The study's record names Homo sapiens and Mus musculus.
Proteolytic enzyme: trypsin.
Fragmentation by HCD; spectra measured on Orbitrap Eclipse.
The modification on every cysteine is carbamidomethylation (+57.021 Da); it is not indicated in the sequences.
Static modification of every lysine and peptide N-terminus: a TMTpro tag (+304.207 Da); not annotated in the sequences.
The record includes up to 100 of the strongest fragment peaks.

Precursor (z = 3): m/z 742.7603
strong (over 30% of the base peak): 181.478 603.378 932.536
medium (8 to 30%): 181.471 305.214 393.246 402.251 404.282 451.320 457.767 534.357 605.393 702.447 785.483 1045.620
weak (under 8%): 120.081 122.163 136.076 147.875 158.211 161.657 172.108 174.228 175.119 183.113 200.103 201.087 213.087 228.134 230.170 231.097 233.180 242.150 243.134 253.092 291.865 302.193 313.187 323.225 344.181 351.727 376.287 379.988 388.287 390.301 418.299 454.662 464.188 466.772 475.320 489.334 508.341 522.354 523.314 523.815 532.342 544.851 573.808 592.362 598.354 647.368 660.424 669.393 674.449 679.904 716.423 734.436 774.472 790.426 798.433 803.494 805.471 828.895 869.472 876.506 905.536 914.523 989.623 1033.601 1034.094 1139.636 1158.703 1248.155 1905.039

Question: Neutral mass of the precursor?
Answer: Using (m/z − 1.00728) × 3, the mass is 2225.259 Da.

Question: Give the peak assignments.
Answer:
603.378	b4
932.536	b7
702.447	b5
451.320	y1
1045.620	b8
534.357	y2-64
605.393	y3-64
305.214	tag ion
404.282	b1
785.483	b6-18
532.342	b3
803.494	b6
914.523	b7-18
805.471	y5-64
598.354	y2
734.436	y4-64
869.472	y5
669.393	y3
475.320	b2
200.103	int AGA
344.181	int TEL
674.449	a5
1158.703	b9
376.287	a1
798.433	y4
876.506	y6-64
228.134	int GAV
313.187	int IQA

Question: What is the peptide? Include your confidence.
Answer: VAGAVTELIQAAEAM(+15.99)K
Confidence in the match: 0.99

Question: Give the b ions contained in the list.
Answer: b1, b2, b3, b4, b5, b6, b7, b8 and b9.

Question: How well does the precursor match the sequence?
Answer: Since the calculated m/z is 742.7602, the error works out to +0.2 ppm.

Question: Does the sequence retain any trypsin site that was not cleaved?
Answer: No missed sites.